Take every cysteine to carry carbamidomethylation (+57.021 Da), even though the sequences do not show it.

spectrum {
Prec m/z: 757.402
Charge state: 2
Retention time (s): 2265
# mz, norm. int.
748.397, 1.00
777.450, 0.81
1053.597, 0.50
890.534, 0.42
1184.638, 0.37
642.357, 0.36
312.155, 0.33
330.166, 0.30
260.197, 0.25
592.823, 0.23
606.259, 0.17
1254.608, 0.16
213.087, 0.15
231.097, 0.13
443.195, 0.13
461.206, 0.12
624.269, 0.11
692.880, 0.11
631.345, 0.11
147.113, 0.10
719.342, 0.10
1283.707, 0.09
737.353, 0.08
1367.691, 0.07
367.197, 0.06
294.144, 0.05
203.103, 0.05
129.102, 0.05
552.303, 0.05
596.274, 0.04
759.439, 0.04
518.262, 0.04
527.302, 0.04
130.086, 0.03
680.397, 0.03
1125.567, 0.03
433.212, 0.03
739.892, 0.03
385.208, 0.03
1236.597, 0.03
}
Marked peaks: 147.113 is y1 +K, 260.197 is y2 +L, 552.303 is y4 +YE, 680.397 is y5 +K, 777.450 is y6 +P, 890.534 is y7 +L, 1053.597 is y8 +Y, 527.302 is y8²⁺, 1184.638 is y9 +M, 592.823 is y9²⁺, 1283.707 is y10 +V, 642.357 is y10²⁺, 692.880 is y11²⁺ +T, 231.097 is b2 +ET, 330.166 is b3 +V, 461.206 is b4 +M, 624.269 is b5 +Y, 737.353 is b6 +L, 1125.567 is b9 +PKY, 1254.608 is b10 +E, 1367.691 is b11 +L, 129.102 is y1-H2O, 130.086 is y1-NH3, 759.439 is y6-H2O, 213.087 is b2-H2O, 312.155 is b3-H2O, 443.195 is b4-H2O, 606.259 is b5-H2O, 719.342 is b6-H2O, 1236.597 is b10-H2O, 203.103 is a2, 433.212 is a4, 596.274 is a5, 748.397 is prec-H2O²⁺, 518.262 is int(PKYE), 631.345 is int(PKYEL)
Peptide matches:
1) ETVMYLPKYELK 99%
Modified residues: none | Calculated mass: 1512.7898 Da | Matched intensity: 98% | Cleavages seen: 11 of 11

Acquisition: Experimental condition: run type: standard. The experiment used HCD for fragmentation. The peptides are synthetic standards.